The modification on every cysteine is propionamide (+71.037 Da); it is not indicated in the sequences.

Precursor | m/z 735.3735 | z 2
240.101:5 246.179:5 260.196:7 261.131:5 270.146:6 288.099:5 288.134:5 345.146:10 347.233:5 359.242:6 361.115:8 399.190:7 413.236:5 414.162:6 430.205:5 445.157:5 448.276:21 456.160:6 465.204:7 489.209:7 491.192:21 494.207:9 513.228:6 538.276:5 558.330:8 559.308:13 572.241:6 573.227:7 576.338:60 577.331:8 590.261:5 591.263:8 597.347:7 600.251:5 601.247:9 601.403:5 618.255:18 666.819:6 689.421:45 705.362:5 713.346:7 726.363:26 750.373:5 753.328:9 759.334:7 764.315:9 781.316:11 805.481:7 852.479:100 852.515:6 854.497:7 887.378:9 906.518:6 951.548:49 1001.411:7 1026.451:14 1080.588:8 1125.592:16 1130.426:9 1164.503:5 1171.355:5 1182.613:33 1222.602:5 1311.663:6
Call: TGEGCVYLQTSLK (near certain)
Mods: only the fixed ones; Elemental formula: C63H104N16O22S; Calculated mass: 1468.7232 Da; Order not fixed by the main ion series: T1-G2, L12-K13
Explained peaks:
260.20	y2 +LK
347.23	y3 +S
448.28	y4 +T
576.34	y5 +Q
689.42	y6 +L
852.48	y7 +Y
951.55	y8 +V
1125.59	y9 +C
1182.61	y10 +G
1311.66	y11 +E
345.15	b4
618.26	b6 +CV
781.32	b7 +Y
558.33	y5-H2O
559.31	y5-NH3
600.25	b6-H2O
590.26	a6
726.36	precursor-H2O++
361.12	internal EGC
494.21	internal GCVY

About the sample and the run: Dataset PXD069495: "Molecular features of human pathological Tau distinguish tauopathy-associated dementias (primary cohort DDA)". This one is from Homo sapiens. Conditions of this sample: material: cerebral cortex; clinical group: Alzheimer disease; extract: sarkosyl-insoluble fraction. The digestion used trypsin. Run on timsTOF Pro.